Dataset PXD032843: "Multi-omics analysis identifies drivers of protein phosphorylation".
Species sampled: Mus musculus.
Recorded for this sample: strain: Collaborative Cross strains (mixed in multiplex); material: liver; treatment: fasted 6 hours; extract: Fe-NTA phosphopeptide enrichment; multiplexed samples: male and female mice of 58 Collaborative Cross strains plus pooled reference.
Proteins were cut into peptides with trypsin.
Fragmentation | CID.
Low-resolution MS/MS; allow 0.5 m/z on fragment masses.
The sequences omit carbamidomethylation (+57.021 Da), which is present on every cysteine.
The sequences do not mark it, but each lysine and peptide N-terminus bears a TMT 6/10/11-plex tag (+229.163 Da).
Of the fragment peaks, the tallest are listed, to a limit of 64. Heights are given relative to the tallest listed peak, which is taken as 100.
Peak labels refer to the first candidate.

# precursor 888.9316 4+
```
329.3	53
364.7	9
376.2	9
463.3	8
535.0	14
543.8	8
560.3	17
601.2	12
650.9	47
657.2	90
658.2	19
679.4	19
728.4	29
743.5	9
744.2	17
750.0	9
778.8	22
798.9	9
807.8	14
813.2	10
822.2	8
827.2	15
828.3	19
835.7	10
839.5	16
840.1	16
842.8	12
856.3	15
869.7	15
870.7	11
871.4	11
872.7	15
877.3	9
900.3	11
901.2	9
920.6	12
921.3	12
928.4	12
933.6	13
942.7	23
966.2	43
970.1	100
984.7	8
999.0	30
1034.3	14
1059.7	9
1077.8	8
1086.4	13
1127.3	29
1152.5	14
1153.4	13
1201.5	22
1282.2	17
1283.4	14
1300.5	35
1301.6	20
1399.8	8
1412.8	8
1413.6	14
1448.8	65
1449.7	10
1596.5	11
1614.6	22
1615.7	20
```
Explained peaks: 329.3 is y4^2+, 364.7 is y5^2+, 376.2 is y1, 463.3 is y2, 560.3 is y3, 650.9 is b10^2+, 657.2 is y4, 658.2 is y4 13C, 728.4 is y5, 778.8 is y13^2+, 813.2 is b5, 828.3 is y14^2+, 921.3 is y16^2+, 928.4 is b6 or y7, 970.1 is y17^2+, 999.0 is b17^2+, 1086.4 is b8, 1152.5 is b20^2+, 1201.5 is b9, 1300.5 is b10, 1301.6 is b10 13C, 1399.8 is b26-H3PO4^2+, 1448.8 is b26^2+, 1614.6 is b13, 1615.7 is b13 13C
First choice: LIDLEDSADVGEQPGEVGYSGS(ph)PAEAPPSK [0.90] / LIDLEDSADVGEQPGEVGYS(ph)GSPAEAPPSK [0.05]
The fragments leave the site open.
Chemical formula: C145[13C]8H241N34[15N]2O58P; Theoretical neutral mass: 3551.6962 Da; Mass error: +0.3 ppm; Backbone bonds with an ion: 14 of 29; Organism: Mus musculus; Observed mass: 3551.697 Da